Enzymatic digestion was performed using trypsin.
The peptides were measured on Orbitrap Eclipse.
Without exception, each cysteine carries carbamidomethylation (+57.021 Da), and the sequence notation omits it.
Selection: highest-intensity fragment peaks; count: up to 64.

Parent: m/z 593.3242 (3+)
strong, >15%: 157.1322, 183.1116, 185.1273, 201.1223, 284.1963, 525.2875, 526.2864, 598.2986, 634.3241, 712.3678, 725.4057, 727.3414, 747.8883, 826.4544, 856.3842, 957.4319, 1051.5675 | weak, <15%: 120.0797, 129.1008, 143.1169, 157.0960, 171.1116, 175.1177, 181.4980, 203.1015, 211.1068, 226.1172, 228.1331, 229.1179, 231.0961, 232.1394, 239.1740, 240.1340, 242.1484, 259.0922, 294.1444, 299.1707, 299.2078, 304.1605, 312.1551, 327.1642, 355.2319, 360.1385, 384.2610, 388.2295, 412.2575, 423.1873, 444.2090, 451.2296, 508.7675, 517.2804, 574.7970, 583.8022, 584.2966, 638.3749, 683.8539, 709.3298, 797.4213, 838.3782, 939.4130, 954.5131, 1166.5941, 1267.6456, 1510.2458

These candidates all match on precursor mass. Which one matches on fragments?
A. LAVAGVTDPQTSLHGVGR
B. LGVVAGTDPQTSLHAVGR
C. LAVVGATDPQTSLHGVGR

Answer: A
Number of matched b and y ions: 22 for A, 3 for B and 18 for C.

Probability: 0.99
Peaks accounted for:
- 129.10: internal-GV-CO
- 143.12: internal-AV-CO
- 157.10: internal-GV
- 157.13: a2
- 171.11: internal-AV
- 175.12: y1
- 183.11: internal-VT-H2O
- 185.13: b2
- 201.12: internal-VT
- 226.12: internal-PQ
- 228.13: internal-VAG
- 232.14: y2
- 242.15: internal-AVA
- 284.20: b3
- 299.17: internal-AVAG
- 327.16: internal-PQT
- 355.23: b4
- 384.26: a5
- 388.23: y4
- 412.26: b5
- 517.28: y10-H2O++
- 525.29: y5
- 526.29: y10++
- 574.80: y11-H2O++
- 583.80: y11++
- 634.32: y12++
- 638.37: y6
- 683.85: y13++
- 712.37: y14++
- 725.41: y7
- 747.89: y15++
- 797.42: y16++
- 826.45: y8
- 954.51: y9
- 1051.57: y10
- 1166.59: y11
- 1267.65: y12
Probably co-isolated: EVTEEFFER [z=2] - b2 229.12, y2 304.16, y3 451.23, y4 598.30, y5 727.34, y6 856.38, y7 957.43